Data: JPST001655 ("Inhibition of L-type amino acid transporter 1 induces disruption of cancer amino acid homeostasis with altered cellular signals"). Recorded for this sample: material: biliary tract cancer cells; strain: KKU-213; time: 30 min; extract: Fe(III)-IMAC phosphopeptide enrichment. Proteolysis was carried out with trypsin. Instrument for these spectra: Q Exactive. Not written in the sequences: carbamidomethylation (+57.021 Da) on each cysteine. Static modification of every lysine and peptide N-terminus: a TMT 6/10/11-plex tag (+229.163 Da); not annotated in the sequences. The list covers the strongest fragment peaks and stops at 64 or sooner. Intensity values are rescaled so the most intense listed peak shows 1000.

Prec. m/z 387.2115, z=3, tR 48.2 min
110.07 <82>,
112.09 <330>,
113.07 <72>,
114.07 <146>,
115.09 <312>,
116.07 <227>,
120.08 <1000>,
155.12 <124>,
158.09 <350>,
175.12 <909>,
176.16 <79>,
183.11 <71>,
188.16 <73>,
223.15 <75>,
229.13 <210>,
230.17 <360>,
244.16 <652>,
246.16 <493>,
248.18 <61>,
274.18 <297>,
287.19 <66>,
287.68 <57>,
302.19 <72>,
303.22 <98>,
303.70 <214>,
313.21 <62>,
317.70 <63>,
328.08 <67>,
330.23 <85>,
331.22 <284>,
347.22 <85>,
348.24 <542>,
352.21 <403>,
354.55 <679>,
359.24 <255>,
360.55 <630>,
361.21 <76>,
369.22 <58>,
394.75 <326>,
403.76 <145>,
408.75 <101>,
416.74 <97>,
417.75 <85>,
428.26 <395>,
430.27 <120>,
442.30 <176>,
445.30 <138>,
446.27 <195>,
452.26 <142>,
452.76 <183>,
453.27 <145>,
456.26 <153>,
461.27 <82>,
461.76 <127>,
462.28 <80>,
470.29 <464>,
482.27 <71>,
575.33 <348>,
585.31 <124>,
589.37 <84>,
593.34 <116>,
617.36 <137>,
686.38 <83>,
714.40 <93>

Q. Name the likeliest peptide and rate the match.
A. TRFS[Phospho]LAR
Estimated probability: 99%

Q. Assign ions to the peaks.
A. y1 175.12, y2 246.16, y3 359.24, b1 331.22, b2 2+ 244.16, b3 2+ 317.70, y1-NH3 158.09, y2-NH3 229.13, y4-H3PO4 428.26, y5-H3PO4 575.33, b2-NH3 470.29, b3-NH3 617.36, b4-H3PO4 2+ 352.21, b5-H3PO4 2+ 408.75, a1 303.22, parent-H3PO4 3+ 354.55, immonium R-NH3 112.09, immonium F 120.08, cleaved tag 230.17

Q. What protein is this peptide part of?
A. Transferrin receptor protein 1 (TFRC, P02786), residues 21 to 27.

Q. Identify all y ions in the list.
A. y1, y2 and y3.